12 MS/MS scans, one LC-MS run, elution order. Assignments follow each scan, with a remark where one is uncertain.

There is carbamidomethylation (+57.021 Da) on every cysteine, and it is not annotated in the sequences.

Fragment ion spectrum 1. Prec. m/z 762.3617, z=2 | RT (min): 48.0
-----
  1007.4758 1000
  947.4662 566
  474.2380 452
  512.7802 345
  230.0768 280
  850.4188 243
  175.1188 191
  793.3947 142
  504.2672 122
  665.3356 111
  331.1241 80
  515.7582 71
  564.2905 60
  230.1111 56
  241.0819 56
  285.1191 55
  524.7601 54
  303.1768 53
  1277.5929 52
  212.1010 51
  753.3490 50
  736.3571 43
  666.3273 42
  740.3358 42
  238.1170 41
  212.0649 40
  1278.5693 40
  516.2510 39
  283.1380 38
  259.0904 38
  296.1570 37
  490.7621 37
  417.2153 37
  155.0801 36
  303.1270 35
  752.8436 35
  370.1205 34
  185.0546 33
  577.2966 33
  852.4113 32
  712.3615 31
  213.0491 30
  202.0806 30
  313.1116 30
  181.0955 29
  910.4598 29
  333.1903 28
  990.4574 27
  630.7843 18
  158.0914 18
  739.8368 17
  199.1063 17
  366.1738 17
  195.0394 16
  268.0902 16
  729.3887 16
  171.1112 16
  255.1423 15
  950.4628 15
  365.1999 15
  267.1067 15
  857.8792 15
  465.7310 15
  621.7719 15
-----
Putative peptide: unknown

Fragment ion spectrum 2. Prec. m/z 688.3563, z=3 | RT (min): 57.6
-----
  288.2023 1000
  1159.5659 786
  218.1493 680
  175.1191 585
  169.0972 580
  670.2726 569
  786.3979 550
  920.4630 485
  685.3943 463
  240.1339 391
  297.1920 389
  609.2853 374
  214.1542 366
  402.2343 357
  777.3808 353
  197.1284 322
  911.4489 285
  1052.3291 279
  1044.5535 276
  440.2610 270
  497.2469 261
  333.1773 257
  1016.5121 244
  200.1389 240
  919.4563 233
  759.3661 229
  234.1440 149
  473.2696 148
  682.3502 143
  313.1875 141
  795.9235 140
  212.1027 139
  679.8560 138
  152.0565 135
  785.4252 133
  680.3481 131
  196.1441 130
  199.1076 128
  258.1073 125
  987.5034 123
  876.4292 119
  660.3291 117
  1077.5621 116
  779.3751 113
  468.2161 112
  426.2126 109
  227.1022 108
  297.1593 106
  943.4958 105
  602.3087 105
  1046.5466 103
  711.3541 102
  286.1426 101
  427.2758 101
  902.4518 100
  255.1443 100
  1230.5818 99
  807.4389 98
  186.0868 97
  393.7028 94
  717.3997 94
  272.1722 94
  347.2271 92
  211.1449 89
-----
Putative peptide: APEAAKPAAPAAPAAPAPSDYK at M+1, 35% / QIACGITHTNAQTHEIIR, 20% / other, 45%
Fragment ions (best match): y5 = 609.2853; y7 = 777.3808; y9 = 919.4563; y10 = 1016.5121; b2 = 169.0972; b9 = 807.4389; b12 = 1046.5466; y7-H2O = 759.3661; y21-NH3^2 = 987.5034; prec-NH3^3 = 682.3502; y9 13C = 920.4630

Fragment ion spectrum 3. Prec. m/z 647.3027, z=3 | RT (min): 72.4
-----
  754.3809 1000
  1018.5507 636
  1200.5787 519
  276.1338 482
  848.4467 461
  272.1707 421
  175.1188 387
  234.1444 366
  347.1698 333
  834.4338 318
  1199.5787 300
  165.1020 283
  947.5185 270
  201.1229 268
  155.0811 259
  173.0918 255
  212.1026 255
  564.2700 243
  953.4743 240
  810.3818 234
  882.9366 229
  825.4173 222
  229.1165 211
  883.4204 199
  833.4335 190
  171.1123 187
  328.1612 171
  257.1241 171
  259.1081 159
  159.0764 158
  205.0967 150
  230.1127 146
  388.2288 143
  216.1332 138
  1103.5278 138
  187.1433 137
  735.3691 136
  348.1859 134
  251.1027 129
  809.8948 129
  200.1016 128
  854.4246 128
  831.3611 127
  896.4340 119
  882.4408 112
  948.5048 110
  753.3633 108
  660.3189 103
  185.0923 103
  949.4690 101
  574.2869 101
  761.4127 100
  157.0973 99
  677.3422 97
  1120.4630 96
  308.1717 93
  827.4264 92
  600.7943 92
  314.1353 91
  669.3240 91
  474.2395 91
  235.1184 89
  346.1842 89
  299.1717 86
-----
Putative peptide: no reliable match
A peptide near this m/z would explain some peaks: FQAVSSAELVSR, charge 2, m/z 647.34; its peaks: y1 = 175.1188; b2 = 276.1338; b3 = 347.1698; y7 = 761.4127; y8 = 848.4467; y9 = 947.5185; y10 = 1018.5507

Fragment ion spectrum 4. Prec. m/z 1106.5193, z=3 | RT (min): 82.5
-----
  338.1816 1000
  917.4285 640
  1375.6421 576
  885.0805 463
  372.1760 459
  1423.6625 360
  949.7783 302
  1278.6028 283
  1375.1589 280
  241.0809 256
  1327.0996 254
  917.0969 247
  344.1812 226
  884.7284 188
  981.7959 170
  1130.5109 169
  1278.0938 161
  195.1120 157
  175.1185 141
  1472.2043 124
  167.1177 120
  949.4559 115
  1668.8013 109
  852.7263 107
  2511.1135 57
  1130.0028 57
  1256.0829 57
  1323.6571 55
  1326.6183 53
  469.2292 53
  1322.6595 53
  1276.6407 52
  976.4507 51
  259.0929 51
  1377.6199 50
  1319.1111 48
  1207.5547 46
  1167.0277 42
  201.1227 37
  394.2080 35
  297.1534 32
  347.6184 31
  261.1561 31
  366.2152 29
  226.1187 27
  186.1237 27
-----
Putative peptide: no peptide assigned

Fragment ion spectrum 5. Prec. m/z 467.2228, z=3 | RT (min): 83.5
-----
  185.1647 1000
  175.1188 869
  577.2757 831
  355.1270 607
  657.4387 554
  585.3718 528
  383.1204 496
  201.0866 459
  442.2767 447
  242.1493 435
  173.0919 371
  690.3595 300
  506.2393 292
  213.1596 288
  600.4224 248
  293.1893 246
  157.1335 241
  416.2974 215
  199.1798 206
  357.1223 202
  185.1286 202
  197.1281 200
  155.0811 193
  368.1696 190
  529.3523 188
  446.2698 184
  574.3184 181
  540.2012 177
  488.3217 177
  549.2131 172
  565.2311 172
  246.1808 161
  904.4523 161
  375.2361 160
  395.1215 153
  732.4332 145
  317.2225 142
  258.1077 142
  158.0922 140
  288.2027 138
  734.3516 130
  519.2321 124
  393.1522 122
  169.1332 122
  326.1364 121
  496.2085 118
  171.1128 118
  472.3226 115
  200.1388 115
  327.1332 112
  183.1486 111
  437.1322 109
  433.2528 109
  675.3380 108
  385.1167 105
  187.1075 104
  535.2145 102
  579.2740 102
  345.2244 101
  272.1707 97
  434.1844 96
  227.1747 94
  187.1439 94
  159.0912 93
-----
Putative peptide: no reliable match

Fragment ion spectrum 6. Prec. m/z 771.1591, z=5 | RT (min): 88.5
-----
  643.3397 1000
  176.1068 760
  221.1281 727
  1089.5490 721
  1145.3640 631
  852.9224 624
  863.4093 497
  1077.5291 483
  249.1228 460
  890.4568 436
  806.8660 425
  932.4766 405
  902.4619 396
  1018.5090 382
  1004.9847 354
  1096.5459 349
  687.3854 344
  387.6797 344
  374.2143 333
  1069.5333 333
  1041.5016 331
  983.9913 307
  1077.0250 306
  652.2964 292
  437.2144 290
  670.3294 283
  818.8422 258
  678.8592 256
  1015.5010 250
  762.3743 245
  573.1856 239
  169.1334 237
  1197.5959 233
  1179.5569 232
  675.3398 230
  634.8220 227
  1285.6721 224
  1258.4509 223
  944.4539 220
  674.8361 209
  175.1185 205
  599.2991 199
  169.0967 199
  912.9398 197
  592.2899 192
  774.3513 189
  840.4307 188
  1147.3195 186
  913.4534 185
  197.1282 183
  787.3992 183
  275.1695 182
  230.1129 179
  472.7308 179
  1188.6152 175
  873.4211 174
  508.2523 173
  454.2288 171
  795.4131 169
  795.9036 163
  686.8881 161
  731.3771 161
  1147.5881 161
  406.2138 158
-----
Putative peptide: not identified
A peptide near this m/z would explain some peaks: ADAPVAQAQVWMGAK, charge 2, m/z 771.89; its peaks: y3 = 275.1695; y4 = 406.2138; b5 = 454.2288; y5 = 592.2899; y8 = 890.4568; y9 = 1018.5090; y10 = 1089.5490; y11 = 1188.6152; y12 = 1285.6721

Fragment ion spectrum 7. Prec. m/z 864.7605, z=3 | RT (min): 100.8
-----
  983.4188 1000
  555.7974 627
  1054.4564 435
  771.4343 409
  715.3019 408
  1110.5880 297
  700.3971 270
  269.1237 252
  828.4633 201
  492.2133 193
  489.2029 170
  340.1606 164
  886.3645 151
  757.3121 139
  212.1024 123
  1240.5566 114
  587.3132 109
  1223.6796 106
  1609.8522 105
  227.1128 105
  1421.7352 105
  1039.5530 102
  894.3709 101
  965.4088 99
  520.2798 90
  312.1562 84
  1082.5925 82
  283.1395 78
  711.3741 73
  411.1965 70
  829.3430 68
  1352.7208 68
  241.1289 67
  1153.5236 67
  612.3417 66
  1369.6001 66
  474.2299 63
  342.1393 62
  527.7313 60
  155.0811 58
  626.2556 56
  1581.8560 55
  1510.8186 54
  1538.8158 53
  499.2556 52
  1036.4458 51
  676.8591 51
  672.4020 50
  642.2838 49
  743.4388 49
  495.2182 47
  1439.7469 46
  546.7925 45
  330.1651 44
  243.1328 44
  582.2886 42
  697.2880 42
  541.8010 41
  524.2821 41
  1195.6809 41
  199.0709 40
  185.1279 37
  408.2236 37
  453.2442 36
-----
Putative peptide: no reliable match

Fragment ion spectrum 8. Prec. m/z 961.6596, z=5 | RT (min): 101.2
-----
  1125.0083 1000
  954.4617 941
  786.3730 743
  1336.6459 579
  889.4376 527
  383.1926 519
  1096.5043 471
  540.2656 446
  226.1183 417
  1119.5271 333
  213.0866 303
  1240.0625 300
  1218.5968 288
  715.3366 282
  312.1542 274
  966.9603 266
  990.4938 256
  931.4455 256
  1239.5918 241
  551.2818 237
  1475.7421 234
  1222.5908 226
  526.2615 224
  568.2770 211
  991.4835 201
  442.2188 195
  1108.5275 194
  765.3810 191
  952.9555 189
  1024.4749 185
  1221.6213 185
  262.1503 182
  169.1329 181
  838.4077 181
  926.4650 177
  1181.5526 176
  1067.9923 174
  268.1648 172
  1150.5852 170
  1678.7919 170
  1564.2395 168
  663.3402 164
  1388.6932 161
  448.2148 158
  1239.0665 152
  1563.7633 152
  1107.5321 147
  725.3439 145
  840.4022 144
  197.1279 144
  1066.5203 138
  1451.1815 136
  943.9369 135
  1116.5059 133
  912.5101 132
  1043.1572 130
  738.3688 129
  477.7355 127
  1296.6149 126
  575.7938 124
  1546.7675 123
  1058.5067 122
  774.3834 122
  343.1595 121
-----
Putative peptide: no reliable match

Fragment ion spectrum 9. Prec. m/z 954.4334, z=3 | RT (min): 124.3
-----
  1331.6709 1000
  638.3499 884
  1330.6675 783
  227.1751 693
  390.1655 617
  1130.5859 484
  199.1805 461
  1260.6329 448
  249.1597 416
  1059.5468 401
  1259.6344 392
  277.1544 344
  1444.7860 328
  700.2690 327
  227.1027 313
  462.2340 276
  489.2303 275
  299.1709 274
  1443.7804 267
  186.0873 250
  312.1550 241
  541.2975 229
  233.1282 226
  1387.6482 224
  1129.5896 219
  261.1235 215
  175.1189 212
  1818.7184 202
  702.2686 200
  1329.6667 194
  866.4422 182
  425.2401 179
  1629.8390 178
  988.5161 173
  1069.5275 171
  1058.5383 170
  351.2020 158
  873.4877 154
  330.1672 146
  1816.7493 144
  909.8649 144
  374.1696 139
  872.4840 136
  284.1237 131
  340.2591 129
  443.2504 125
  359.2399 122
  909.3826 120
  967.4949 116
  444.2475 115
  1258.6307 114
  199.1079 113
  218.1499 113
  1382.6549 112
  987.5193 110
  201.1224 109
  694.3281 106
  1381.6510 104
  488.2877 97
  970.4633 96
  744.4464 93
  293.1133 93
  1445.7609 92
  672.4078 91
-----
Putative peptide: none found

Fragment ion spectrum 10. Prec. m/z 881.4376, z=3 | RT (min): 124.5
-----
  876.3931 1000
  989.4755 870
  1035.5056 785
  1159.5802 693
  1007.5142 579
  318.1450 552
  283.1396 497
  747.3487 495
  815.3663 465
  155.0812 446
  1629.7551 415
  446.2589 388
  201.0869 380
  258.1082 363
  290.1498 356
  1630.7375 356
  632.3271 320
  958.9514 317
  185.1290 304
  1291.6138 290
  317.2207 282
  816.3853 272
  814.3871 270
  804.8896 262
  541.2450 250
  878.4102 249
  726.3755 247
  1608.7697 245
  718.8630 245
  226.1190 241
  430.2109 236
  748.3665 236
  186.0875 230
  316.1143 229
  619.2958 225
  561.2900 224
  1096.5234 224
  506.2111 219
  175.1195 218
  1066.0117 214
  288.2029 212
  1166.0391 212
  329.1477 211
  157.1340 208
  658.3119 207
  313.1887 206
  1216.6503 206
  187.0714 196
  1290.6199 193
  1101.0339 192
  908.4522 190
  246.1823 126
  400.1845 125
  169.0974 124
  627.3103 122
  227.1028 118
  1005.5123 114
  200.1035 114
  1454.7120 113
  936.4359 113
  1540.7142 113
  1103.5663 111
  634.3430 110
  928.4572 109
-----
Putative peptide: none found

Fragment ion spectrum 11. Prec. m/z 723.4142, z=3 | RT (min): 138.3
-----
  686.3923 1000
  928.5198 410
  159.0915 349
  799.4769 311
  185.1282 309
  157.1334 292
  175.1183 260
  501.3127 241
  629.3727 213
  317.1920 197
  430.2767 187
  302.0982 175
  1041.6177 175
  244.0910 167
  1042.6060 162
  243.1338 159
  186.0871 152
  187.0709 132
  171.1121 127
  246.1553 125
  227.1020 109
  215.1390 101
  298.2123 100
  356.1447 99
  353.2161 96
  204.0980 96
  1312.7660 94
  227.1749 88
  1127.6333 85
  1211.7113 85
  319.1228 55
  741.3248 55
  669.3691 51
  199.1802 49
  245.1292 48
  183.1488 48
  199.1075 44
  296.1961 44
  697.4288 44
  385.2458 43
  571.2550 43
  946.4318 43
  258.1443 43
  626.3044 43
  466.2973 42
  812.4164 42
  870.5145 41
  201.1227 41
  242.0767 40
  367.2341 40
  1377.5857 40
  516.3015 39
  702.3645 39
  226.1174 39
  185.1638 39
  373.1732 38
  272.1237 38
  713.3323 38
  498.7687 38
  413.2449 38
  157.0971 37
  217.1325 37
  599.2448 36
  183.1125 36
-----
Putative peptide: no reliable match

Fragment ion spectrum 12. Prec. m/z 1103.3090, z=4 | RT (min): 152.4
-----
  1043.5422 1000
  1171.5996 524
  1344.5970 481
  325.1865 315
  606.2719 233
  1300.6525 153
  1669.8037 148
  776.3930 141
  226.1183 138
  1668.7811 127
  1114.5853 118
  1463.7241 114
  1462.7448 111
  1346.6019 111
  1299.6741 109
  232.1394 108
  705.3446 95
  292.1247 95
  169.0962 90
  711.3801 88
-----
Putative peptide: no reliable match

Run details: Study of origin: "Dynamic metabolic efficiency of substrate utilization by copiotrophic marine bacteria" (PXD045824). Species listed for the study: Alteromonas macleodii and Ruegeria pomeroyi DSS-3. Experimental condition: strain: DSS-3; material: cells; medium: acetate. The proteins had been digested by trypsin. MS used: Orbitrap Fusion.